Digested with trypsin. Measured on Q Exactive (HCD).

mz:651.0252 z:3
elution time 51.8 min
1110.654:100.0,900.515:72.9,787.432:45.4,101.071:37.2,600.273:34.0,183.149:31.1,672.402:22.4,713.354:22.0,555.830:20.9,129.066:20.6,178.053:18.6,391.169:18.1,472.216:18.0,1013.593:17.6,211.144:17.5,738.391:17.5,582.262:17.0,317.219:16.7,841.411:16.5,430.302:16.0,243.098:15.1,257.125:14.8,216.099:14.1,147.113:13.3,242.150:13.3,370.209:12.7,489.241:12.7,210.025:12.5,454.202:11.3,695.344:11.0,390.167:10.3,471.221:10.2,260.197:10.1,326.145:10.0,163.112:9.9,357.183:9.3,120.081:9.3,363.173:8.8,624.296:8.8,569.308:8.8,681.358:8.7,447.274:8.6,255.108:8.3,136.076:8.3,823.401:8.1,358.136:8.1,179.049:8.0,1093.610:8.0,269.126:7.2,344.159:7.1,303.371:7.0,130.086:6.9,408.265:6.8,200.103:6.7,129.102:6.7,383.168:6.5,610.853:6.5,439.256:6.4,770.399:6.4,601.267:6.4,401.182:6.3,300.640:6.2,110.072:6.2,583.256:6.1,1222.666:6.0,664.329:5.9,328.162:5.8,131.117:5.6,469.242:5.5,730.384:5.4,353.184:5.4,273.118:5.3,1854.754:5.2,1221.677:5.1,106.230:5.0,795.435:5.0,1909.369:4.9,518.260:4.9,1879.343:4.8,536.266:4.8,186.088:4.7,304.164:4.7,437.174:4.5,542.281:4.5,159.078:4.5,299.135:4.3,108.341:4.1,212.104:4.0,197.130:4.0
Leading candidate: AGGSAGAQLQPLLDNQIGLK
How sure: 99%
Mods: none
Calculated mass: 1950.0534 Da
Precursor error: +0.2 ppm
Measured neutral mass: 1950.054 Da
What each peak is: 147.113 -> y1+ | 260.197 -> y2+ | 317.219 -> y3+ | 430.302 -> y4+ | 672.402 -> y6+ | 787.432 -> y7+ | 900.515 -> y8+ | 1013.593 -> y9+ | 1110.654 -> y10+ | 555.830 -> y10++ | 129.066 -> b2+ | 186.088 -> b3+ | 273.118 -> b4+ | 344.159 -> b5+ | 401.182 -> b6+ | 472.216 -> b7+ | 600.273 -> b8+ | 713.354 -> b9+ | 841.411 -> b10+ | 129.102 -> y1-H2O+ | 130.086 -> y1-NH3+ | 770.399 -> y7-NH3+ | 1221.677 -> y11-NH3+ | 610.853 -> y11-H2O++ | 255.108 -> b4-H2O+ | 326.145 -> b5-H2O+ | 383.168 -> b6-H2O+ | 454.202 -> b7-H2O+ | 582.262 -> b8-H2O+ | 695.344 -> b9-H2O+ | 823.401 -> b10-H2O+ | 101.071 -> a2+ | 159.078 -> int SA | 183.149 -> int PL-CO | 200.103 -> int AQ | 211.144 -> int PL | 216.099 -> int GSA | 242.150 -> int QL | 257.125 -> int GAQ | 328.162 -> int AGAQ | 358.136 -> int DNQ | 370.209 -> int QLQ | 439.256 -> int PLLD | 471.221 -> int LDNQ | 681.358 -> int PLLDNQ